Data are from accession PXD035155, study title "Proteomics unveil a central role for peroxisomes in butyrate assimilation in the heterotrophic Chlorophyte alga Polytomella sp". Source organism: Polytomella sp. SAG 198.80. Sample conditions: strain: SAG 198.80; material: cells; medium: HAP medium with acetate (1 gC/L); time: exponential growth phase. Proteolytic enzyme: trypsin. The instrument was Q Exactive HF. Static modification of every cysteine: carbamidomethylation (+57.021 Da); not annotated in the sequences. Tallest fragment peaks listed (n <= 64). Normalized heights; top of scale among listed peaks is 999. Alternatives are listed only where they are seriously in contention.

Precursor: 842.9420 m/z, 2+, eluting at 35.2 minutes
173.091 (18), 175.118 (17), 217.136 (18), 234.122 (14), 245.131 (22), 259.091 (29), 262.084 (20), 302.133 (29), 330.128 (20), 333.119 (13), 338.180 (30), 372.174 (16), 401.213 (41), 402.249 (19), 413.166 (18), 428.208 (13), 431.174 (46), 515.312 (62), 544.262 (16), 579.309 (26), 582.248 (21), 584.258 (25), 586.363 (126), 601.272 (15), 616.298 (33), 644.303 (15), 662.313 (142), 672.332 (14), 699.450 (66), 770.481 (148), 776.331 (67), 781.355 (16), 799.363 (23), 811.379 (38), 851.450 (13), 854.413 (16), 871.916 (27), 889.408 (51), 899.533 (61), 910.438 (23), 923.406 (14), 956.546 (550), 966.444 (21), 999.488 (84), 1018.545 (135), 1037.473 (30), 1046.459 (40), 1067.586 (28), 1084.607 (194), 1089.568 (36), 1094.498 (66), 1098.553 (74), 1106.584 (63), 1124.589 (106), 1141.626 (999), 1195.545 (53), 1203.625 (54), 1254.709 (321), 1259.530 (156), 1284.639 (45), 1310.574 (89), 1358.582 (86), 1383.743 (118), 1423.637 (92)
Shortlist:
1. TAEELGQGEAIALNLR (prob. 99%)
Chemical formula: C71H121N21O26; Calculated monoisotopic mass: 1683.8792 Da; Precursor mass error: -5.8 ppm; Share of listed intensity explained: 61%; Bond coverage: 12 of 15; Protein match: acetyl-CoA carboxytransferase (PPAR00522_LOCUS15319, A0A7S0YKQ0); Protein positions: 248-263; Stretches of unproven order: T1-A2, A12-L13, N14-L15
Identified fragments: 173.091 -> b2; 175.118 -> y1; 259.091 -> internal EE; 302.133 -> b3; 330.128 -> internal AEE; 372.174 -> internal EEL; 402.249 -> y3; 413.166 -> b4-H2O; 428.208 -> internal ELGQ; 431.174 -> b4; 544.262 -> b5; 586.363 -> y5; 601.272 -> b6; 699.450 -> y6; 770.481 -> y7; 899.533 -> y8; 956.546 -> y9; 1067.586 -> y10-NH3; 1084.607 -> y10; 1124.589 -> y11-NH3; 1141.626 -> y11; 1254.709 -> y12; 1383.743 -> y13